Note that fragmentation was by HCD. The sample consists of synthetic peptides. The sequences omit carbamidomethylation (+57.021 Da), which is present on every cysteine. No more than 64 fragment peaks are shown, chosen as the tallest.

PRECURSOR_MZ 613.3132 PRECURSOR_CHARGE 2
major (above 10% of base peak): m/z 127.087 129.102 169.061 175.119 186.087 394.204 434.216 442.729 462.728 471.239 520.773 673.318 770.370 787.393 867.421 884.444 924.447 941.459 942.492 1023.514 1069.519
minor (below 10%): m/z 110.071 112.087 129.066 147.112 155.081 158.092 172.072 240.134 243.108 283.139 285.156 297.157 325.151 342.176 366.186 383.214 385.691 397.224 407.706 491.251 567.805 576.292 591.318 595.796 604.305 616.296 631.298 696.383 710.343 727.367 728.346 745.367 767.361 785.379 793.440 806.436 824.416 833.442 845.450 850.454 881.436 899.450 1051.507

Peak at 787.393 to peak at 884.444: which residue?
The gap comes to 97.051. The residue that fits is proline (P), residue mass 97.053.

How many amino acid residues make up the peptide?
12 residues.

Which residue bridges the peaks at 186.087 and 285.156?
Here the gap is 99.069, a match for valine (V) with its residue mass of 99.068.

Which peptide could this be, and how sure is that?
GQVGPPGAACRR
ID confidence: firm, 99%

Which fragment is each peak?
{"112.087": "imm(R-17)", "127.087": "internal GP-28", "129.066": "internal GA", "155.081": "internal GP", "158.092": "a2", "169.061": "b2-17", "175.119": "y1", "186.087": "b2", "285.156": "b3", "297.157": "internal PGAA", "325.151": "b4-17", "342.176": "b4", "385.691": "y7-17^2+", "394.204": "y7^2+", "434.216": "y8-17^2+", "442.729": "y8^2+", "462.728": "y9-17^2+", "471.239": "y9^2+", "491.251": "y3", "520.773": "y10^2+", "576.292": "y11-17^2+", "604.305": "precursor-18^2+", "616.296": "y5-17", "673.318": "y6-17", "770.370": "y7-17", "787.393": "y7", "867.421": "y8-17", "884.444": "y8", "924.447": "y9-17", "1023.514": "y10-17", "1051.507": "b11"}